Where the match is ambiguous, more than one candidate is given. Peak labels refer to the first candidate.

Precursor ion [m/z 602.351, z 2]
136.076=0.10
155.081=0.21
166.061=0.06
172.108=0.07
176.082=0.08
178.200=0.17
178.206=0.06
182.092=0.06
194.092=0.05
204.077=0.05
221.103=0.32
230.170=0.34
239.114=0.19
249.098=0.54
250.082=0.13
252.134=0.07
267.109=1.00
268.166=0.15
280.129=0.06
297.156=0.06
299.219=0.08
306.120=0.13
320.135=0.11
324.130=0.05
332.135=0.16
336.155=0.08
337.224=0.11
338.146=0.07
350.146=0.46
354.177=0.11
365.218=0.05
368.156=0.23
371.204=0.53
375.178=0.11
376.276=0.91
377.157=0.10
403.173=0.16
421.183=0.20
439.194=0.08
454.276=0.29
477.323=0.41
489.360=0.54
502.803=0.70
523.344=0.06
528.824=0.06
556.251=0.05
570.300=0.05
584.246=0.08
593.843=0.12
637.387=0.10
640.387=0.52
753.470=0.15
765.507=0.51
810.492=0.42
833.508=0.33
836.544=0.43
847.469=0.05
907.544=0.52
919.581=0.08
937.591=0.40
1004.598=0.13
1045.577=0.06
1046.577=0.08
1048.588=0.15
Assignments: y1+ +K(+229.16) (376.276), y2+ +I (489.360), y4+ +YL (765.507), y5+ +A (836.544), y6+ +T (937.591), b2+ +EH (267.109), b3+ +T (368.156), b4+ +A (439.194), y6-H2O+ (919.581), y7-H2O++ (528.824), b2-H2O+ (249.098), b3-H2O+ (350.146), b4-H2O+ (421.183), b5-H2O+ (584.246), a2+ (239.114), precursor-NH3++ (593.843), internal TAY (336.155), imm Y (136.076), cleaved tag (230.170)
Candidate peptides:
- EHTAYLIK(+229.16): 99%
Modified residues: a TMT 6/10/11-plex tag on K8
Formula: C53[13C]4H91N12[15N]O15
Cleavages seen: 5 of 7
From protein: Cytochrome b-c1 complex subunit 1, mitochondrial (Uqcrc1, Q9CZ13)
Organism: Mus musculus
Residues whose order the peaks leave open: E1-H2, Y5-L6

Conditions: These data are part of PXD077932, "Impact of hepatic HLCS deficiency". Species: Mus musculus. Recorded for this sample: run type: fraction series; material: liver; genotype: Hlcs floxed; time: 24 h fasted; tmt mix: eGFP-injected control and iCre-injected Hlcs liver knockout; fraction: 17. For digestion, trypsin was used. The instrument was Orbitrap Fusion Lumos, and the fragmentation method was HCD.